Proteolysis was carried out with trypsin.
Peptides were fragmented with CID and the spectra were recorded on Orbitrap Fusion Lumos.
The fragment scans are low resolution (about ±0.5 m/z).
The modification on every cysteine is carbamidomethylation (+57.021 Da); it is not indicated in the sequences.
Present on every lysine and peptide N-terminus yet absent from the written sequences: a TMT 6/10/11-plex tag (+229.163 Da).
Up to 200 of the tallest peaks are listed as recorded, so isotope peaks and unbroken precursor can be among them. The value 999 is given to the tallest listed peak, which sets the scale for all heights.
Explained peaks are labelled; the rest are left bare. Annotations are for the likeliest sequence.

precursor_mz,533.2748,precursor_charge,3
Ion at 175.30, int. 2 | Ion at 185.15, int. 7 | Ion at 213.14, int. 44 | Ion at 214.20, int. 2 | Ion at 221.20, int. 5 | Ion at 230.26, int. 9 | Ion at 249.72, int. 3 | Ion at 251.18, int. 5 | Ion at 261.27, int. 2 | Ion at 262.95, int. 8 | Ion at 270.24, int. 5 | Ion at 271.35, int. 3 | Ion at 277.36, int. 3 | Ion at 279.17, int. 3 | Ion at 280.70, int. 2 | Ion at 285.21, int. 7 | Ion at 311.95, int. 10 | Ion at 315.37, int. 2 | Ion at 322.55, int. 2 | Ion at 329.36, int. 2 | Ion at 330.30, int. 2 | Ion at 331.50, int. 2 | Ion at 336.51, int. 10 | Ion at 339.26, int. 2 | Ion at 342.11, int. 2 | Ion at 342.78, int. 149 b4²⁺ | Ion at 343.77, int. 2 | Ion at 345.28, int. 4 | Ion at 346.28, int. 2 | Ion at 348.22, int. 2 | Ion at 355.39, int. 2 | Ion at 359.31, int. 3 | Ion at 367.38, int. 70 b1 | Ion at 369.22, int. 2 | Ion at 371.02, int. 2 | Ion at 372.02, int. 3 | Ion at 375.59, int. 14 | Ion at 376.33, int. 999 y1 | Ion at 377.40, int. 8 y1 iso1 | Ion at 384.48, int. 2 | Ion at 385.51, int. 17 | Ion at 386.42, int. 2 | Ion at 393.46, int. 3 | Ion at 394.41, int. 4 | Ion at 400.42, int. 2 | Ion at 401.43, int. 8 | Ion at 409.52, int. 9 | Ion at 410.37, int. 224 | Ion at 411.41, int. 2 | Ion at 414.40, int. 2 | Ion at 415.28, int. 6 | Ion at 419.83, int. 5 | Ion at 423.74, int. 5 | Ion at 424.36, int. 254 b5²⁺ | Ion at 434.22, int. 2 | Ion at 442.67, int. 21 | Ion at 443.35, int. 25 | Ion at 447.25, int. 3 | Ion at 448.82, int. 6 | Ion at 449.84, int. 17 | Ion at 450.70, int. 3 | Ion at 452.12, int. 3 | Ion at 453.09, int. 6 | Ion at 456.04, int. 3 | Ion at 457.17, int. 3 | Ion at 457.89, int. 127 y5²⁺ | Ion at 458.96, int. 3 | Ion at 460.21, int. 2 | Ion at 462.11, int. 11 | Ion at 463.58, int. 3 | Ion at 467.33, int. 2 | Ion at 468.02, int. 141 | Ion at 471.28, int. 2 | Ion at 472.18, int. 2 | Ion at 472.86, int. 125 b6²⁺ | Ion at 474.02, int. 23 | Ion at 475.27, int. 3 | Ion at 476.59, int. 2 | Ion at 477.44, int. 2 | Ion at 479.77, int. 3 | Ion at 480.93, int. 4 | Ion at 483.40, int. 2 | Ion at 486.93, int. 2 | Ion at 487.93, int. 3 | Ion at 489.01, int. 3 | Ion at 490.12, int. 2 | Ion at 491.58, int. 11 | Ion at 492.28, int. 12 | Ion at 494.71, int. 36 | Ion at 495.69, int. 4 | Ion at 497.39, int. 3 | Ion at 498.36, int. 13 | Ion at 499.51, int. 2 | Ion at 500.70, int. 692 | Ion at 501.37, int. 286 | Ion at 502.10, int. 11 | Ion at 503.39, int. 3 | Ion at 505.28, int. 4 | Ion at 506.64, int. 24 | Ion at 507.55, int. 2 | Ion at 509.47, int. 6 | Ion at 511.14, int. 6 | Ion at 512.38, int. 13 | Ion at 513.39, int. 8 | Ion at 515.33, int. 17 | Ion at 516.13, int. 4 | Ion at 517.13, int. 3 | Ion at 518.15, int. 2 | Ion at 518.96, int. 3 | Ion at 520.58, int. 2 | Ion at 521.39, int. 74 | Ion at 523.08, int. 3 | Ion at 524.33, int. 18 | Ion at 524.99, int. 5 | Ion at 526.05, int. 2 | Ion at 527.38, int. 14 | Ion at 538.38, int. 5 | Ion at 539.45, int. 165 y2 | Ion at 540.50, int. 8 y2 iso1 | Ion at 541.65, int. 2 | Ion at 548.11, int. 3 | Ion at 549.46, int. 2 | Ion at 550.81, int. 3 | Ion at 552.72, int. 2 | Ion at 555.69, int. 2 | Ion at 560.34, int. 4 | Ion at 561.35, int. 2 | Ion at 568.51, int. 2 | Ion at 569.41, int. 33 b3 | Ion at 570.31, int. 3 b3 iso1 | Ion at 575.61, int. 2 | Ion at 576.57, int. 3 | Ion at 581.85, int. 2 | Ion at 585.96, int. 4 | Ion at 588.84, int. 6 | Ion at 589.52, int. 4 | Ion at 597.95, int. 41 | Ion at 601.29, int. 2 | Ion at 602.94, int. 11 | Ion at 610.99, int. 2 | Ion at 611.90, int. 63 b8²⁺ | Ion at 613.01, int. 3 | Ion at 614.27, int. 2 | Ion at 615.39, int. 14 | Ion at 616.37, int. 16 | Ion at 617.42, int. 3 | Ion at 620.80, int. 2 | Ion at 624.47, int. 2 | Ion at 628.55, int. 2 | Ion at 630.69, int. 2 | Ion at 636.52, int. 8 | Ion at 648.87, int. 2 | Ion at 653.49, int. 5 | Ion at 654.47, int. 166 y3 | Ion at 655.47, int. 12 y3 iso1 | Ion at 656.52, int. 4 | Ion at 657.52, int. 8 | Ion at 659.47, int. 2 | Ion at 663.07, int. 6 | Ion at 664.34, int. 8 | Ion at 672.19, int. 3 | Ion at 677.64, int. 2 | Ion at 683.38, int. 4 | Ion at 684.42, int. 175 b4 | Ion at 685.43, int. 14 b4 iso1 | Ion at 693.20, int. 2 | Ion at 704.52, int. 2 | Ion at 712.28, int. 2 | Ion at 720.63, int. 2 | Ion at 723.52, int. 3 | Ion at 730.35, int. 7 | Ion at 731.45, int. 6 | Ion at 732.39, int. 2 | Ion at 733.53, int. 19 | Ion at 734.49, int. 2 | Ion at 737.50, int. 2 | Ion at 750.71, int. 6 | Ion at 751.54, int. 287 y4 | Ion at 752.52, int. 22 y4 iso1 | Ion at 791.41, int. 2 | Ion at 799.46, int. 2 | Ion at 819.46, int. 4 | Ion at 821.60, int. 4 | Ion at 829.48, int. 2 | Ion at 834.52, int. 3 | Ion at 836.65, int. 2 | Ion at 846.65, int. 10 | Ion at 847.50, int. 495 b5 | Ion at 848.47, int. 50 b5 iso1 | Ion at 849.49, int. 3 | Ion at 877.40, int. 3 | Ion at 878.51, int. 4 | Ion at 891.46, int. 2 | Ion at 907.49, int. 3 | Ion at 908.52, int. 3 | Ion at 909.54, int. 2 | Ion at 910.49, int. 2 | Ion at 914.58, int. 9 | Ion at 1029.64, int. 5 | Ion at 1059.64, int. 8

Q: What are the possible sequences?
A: HMADYPDYK [confident]